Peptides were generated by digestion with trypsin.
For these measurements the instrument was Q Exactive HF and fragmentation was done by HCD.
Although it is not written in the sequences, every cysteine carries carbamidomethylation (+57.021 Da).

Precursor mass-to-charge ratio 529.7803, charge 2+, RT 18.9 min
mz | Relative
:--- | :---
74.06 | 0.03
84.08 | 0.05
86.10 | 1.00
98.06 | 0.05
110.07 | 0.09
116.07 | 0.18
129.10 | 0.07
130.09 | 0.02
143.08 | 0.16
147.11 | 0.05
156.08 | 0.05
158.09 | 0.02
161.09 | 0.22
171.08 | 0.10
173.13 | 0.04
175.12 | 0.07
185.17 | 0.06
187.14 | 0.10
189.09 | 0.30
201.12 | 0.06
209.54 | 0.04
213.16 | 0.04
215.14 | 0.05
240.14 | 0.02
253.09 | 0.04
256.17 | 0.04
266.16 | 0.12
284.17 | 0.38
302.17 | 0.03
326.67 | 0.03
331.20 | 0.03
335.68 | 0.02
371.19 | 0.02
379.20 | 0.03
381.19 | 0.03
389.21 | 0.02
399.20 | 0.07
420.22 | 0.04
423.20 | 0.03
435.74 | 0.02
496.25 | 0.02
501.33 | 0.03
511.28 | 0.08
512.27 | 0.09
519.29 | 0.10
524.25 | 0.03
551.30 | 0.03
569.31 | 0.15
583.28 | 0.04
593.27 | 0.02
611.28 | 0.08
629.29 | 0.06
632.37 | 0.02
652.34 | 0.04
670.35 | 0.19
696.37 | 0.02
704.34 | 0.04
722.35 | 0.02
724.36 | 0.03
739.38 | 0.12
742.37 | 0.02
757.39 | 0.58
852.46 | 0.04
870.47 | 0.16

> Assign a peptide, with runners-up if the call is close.
STISTGLDHK
Confidence: 0.99

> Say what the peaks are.
74.06: imm. T; 84.08: imm. K-NH3; 86.10: imm. L/I; 110.07: imm. H; 129.10: y1-H2O+; 130.09: y1-NH3+; 147.11: y1+; 161.09: a2+; 171.08: b2-H2O+; 173.13: IS-CO internal; 187.14: TI-CO internal; 189.09: b2+; 201.12: IS internal; 215.14: TI internal; 253.09: DH internal; 266.16: y2-H2O+; 284.17: y2+; 302.17: b3+; 326.67: y6-H2O++; 335.68: y6++; 371.19: b4-H2O+; 379.20: y7++; 381.19: y3-H2O+; 389.21: b4+; 399.20: y3+; 423.20: GLDH internal; 435.74: y8++; 551.30: y5-H2O+; 569.31: y5+; 652.34: y6-H2O+; 670.35: y6+; 739.38: y7-H2O+; 757.39: y7+; 852.46: y8-H2O+; 870.47: y8+

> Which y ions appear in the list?
y1, y2, y3, y5, y6, y7 and y8.